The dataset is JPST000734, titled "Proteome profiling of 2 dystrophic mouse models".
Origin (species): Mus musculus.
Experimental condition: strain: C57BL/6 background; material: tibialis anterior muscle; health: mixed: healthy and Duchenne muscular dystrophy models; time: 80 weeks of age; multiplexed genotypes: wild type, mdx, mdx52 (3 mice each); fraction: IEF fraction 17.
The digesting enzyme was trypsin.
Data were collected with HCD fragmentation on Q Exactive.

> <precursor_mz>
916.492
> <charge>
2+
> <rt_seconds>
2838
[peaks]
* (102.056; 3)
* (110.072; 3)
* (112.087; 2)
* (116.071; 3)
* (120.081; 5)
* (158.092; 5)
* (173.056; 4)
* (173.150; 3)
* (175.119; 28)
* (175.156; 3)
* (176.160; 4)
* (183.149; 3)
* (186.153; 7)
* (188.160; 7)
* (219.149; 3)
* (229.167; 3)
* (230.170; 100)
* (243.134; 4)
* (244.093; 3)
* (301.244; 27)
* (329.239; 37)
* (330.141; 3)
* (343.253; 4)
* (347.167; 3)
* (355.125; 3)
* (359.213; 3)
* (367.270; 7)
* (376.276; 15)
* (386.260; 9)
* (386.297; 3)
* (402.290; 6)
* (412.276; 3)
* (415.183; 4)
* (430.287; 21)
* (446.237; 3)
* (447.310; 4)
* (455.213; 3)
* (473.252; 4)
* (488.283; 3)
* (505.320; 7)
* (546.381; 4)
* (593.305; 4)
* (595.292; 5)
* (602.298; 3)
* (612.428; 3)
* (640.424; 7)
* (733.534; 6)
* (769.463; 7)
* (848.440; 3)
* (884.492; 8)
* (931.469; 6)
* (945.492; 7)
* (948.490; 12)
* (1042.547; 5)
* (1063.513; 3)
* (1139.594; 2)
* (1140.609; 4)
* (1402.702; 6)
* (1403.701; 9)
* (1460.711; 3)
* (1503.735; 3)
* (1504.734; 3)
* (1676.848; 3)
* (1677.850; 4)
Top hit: [+229.1629]-VTPLEDQQVFVGDR, confident
Formula: C78[13C]4H131N20[15N]O26
Monoisotopic mass: 1830.9679 Da
Intensity explained: 69%
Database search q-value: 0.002
Protein: Myosin-binding protein C, fast-type (Mybpc2, Q5XKE0)
Location: 344-357
Peptide ends: one end was not made by the enzyme
Stretches of unproven order: P3-L4, G12-D13
Peak assignments: 102.056 [immonium E], 112.087 [immonium R-17], 120.081 [immonium F], 158.092 [y1-17], 173.056 [int. GD], 175.119 [y1], 230.170 [cleaved tag], 243.134 [int. LE], 244.093 [int. DQ], 301.244 [a1], 329.239 [b1], 330.141 [y3-17], 347.167 [y3], 402.290 [a2], 412.276 [b2-18], 430.287 [b2], 446.237 [y4], 455.213 [int. PLED], 593.305 [y5], 612.428 [a4], 640.424 [b4], 769.463 [b5], 884.492 [b6], 931.469 [y8-17], 948.490 [y8], 1063.513 [y9], 1140.609 [b8], 1402.702 [y12], 1403.701 [y12 M+1], 1503.735 [y13], 1504.734 [y13 M+1]